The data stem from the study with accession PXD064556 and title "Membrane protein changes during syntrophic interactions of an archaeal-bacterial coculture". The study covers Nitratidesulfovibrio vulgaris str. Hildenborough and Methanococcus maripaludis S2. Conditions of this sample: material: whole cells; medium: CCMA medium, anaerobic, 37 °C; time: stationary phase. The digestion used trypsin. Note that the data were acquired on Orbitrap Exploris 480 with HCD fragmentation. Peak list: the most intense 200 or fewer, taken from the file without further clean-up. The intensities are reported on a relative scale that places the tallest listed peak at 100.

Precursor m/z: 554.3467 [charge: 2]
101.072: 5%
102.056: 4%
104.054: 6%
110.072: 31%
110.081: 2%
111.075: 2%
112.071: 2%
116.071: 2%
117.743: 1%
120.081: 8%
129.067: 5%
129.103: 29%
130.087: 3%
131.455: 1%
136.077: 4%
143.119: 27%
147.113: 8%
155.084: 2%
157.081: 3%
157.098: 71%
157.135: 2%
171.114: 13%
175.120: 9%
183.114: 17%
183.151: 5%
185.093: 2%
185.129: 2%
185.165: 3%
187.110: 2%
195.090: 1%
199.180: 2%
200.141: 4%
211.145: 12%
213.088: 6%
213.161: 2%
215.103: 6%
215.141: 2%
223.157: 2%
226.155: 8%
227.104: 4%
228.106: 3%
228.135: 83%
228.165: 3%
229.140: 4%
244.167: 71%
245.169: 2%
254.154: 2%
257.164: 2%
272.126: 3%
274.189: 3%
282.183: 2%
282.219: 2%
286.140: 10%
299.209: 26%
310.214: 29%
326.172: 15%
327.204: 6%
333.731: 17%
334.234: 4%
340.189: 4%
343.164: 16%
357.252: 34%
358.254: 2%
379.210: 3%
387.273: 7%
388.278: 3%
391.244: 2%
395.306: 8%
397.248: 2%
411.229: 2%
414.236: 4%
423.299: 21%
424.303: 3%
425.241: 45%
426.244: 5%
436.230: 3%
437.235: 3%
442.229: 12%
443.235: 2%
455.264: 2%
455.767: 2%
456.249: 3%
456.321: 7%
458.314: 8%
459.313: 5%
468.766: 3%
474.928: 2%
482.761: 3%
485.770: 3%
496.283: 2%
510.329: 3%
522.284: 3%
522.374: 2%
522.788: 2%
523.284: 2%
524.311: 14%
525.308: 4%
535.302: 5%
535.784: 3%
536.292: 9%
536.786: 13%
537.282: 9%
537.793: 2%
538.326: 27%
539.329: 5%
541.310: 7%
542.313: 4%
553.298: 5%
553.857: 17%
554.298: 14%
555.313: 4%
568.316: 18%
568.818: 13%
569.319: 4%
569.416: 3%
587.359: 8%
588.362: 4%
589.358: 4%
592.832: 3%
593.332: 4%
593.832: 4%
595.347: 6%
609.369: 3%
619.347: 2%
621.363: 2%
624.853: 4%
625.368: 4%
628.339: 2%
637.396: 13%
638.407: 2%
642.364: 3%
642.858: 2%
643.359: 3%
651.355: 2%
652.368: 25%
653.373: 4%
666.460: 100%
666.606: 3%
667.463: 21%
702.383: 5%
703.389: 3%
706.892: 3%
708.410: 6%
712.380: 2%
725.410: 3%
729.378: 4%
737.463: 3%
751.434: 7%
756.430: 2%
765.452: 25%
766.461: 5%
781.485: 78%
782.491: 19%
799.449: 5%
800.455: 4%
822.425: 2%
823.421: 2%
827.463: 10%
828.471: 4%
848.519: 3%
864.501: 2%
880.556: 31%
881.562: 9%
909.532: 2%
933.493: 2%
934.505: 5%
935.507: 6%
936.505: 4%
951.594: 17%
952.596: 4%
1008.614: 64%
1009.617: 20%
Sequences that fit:
1. VGAVDPLVIPK (near certain, 99%)
Formula: C52H90N12O14; Monoisotopic mass: 1106.6699 Da; Precursor mass error: +8.0 ppm; Intensity explained: 64%; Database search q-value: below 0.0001; Protein: (5-formylfuran-3-yl)methyl phosphate synthase (mfnB, Q6LZC1); Taxon: Methanococcus maripaludis; Measured neutral mass: 1106.679 Da; Order not shown by the fragments: P6-L7
Fragment assignments: 101.072 internal GA-CO, 129.067 internal GA, 129.103 a2+, 130.087 y1-NH3+, 143.119 internal AV-CO, 147.113 y1+, 157.098 b2+, 171.114 internal AV, 183.151 internal PL-CO, 185.093 internal DP-CO, 185.165 internal LV-CO, 187.110 internal VD-CO, 200.141 a3+, 211.145 internal PL, 213.088 internal DP, 213.161 internal LV, 215.103 internal VD, 226.155 y2-H2O+, 228.135 b3+, 229.140 b3+ iso1, 244.167 y2+, 245.169 y2+ iso1, 286.140 internal AVD, 299.209 a4+, 310.214 internal PLV, 326.172 internal DPL, 327.204 b4+, 333.731 y6++, 334.234 y6++ iso1, 343.164 internal GAVD, 357.252 y3+, 358.254 y3+ iso1, 391.244 y7++, 414.236 a5+, 423.299 internal PLVI, 424.303 internal PLVI iso1, 425.241 internal VDPL, 426.244 internal VDPL iso1, 442.229 b5+, 443.235 b5+ iso1, 456.321 y4+, 652.368 b7+, 653.373 b7+ iso1, 666.460 y6+, 667.463 y6+ iso1, 751.434 b8+, 781.485 y7+, 782.491 y7+ iso1, 880.556 y8+, 881.562 y8+ iso1, 951.594 y9+, 952.596 y9+ iso1, 1008.614 y10+, 1009.617 y10+ iso1